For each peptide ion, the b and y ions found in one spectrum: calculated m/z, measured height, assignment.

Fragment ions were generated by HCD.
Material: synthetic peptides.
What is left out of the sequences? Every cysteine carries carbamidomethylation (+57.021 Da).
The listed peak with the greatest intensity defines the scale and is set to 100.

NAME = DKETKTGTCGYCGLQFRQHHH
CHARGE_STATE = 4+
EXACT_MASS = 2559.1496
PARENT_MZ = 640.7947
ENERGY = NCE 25
156.08  100 [y1] | 773.02  69 [y19+++]
770.35  38 [y12++] | 660.31  31 [y10++]
730.00  31 [y18+++] | 244.13  25 [b2]
802.37  25 [b20+++] | 373.17  19 [b3]
580.30  12 [y9++] | 696.32  12 [y17+++]
741.84  12 [y11++] | 756.68  12 [b19+++]
850.37  12 [b15++] | 979.93  12 [y16++]
1134.52  12 [b19++] | 293.14  6 [y2]
602.31  6 [b5] | 621.28  6 [b11++]
929.40  6 [y15++]

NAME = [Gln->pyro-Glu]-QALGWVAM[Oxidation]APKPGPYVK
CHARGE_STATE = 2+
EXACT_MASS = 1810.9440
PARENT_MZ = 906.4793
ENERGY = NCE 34
660.37  100 [y6] | 539.26  80 [b5]
885.52  46 [y8] | 353.18  42 [b4]
1174.63  32 [y11] | 638.33  28 [b6]
956.56  27 [y9] | 296.16  23 [b3]
1103.59  14 [y10] | 1273.70  14 [y12]
709.37  13 [b7] | 587.82  10 [y11++]
147.11  9 [y1] | 506.30  9 [y4]
246.18  7 [y2] | 788.47  7 [y7]
563.32  6 [y5] | 637.35  6 [y12++]
552.30  3 [y10++] | 856.40  3 [b8]
409.24  2 [y3] | 478.78  2 [y9++]
758.90  2 [y14++] | 730.39  1 [y13++]

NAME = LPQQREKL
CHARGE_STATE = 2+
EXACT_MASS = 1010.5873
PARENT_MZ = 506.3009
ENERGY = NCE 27
449.76  100 [y7++] | 440.75  16 [b7++]
801.46  13 [y6] | 898.51  8 [y7]
673.40  6 [y5] | 401.23  5 [y6++]
211.14  3 [b2] | 260.20  2 [y2]
545.34  2 [y4] | 752.40  2 [b6]

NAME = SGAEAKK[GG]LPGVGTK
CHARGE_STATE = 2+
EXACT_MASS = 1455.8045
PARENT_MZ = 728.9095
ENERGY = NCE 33
558.32  100 [y6] | 305.18  38 [y3]
913.55  36 [y8] | 899.49  35 [b8]
671.41  29 [y7] | 1041.64  24 [y9]
216.10  22 [b3] | 556.84  22 [y10++]
786.41  19 [b7] | 1112.68  19 [y10]
416.18  16 [b5] | 1152.64  16 [b11]
345.14  15 [b4] | 147.11  10 [y1]
248.16  10 [y2] | 621.36  10 [y11++]
145.06  9 [b2] | 656.88  9 [y12++]
404.25  8 [y4] | 521.32  8 [y9++]
461.27  7 [y5] | 685.39  6 [y13++]
544.27  5 [b6] | 1209.66  5 [b12]
576.82  4 [b11++] | 655.86  4 [b13++]
1310.71  4 [b13] | 1241.72  3 [y11]

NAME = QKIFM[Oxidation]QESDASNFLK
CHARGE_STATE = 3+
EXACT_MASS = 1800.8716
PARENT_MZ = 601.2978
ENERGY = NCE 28
881.44  100 [y8] | 794.40  51 [y7]
679.38  45 [y6] | 608.34  42 [y5]
147.11  23 [y1] | 1010.48  17 [y9]
521.31  11 [y4] | 260.20  10 [y2]
370.24  10 [b3] | 664.35  10 [b5]
407.27  9 [y3] | 837.41  7 [y14++]
332.68  6 [b5++] | 441.22  6 [y8++]
461.23  6 [b7++] | 562.26  6 [b9++]
643.29  6 [y11++] | 517.31  5 [b4]
1138.54  5 [y10] | 397.71  4 [y7++]
792.41  4 [b6] | 257.16  3 [b2]
261.16  3 [y4++] | 340.19  3 [y6++]
396.71  3 [b6++] | 716.82  3 [y12++]
773.37  3 [y13++] | 304.67  2 [y5++]
504.74  2 [b8++] | 921.45  2 [b7]
204.14  1 [y3++]